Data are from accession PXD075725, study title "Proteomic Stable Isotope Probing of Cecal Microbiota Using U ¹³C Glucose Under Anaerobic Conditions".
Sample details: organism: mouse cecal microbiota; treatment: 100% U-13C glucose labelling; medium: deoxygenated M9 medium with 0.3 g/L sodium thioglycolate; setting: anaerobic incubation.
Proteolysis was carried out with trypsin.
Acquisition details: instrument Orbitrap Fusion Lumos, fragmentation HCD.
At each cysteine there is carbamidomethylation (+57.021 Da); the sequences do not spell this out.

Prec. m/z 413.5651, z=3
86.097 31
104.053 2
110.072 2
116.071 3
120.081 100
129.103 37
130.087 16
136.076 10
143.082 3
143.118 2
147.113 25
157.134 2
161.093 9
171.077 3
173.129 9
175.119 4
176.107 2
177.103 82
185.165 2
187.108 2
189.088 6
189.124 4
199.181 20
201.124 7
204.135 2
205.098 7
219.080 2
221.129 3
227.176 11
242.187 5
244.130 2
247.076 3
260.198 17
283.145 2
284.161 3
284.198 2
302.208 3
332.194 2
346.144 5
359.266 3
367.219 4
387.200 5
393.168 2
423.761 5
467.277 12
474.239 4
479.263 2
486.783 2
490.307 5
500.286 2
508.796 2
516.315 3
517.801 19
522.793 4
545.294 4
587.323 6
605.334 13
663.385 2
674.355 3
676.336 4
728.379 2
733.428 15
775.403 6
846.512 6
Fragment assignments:
147.113 y1+ +K
260.198 y2+ +L
359.266 y3+ +V
490.307 y4+ +M
605.334 y5+ +D
733.428 y6+ +K
367.219 y6++
846.512 y7+ +L
423.761 y7++
467.277 y8++ +S
517.801 y9++ +T
205.098 b2+ +GF
129.103 y1-H2O+
130.087 y1-NH3+
242.187 y2-H2O+
587.323 y5-H2O+
508.796 y9-H2O++
177.103 a2+
161.093 internal TS-CO
171.077 internal TS-H2O
173.129 internal SL-CO
189.088 internal TS
201.124 internal SL
219.080 internal DM-CO
244.130 internal KD
247.076 internal DM
346.144 internal DMV
474.239 internal KDMV
86.097 imm. L/I
104.053 imm. M
120.081 imm. F
Assignment: GFTSLKDMVLK (firm, 99%)
Modified residues: none
Chemical formula: C56H95N13O16S
Precursor error: -0.5 ppm
Share of listed intensity explained: 79%